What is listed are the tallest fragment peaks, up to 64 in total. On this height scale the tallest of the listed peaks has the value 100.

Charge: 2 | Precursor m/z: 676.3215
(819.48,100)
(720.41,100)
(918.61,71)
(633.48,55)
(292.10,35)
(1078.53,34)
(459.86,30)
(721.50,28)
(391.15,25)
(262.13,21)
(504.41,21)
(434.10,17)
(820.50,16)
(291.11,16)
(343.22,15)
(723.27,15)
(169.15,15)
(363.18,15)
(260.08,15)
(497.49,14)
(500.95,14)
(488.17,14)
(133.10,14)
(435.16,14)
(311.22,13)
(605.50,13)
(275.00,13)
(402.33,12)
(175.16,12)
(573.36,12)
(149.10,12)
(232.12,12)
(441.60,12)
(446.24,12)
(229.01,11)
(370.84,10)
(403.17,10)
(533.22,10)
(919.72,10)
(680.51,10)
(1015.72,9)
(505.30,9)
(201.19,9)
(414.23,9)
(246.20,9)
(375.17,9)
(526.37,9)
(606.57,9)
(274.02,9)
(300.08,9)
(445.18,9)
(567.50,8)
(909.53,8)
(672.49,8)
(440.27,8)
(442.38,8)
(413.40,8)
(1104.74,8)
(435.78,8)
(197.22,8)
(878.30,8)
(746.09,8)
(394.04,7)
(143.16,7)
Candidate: AAMC[+57.0215]VVSEELSR, confident, 99%
Mods: carbamidomethylation on C4 | Explained intensity: 52% | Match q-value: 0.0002 | Measured neutral mass: 1350.628 Da | Order not shown by the fragments: none
Peak identities: 143.16: b2 | 175.16: y1 | 246.20: a3 | 262.13: y2 | 274.02: b3 | 375.17: y3 | 434.10: b4 | 459.86: y8²⁺ | 504.41: y4 | 533.22: b5 | 605.50: y10²⁺ | 633.48: y5 | 720.41: y6 | 721.50: y6 iso1 | 819.48: y7 | 820.50: y7 iso1 | 918.61: y8 | 919.72: y8 iso1 | 1078.53: y9

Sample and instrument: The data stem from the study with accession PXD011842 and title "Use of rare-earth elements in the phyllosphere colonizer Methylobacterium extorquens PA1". The analysed material came from Methylorubrum extorquens PA1. The sample: strain: PA1; material: bacterial cells. The protein sample was treated with trypsin for digestion. Instrument and fragmentation method: Orbitrap Fusion, HCD. Expect fragment mass errors of up to 0.5 m/z.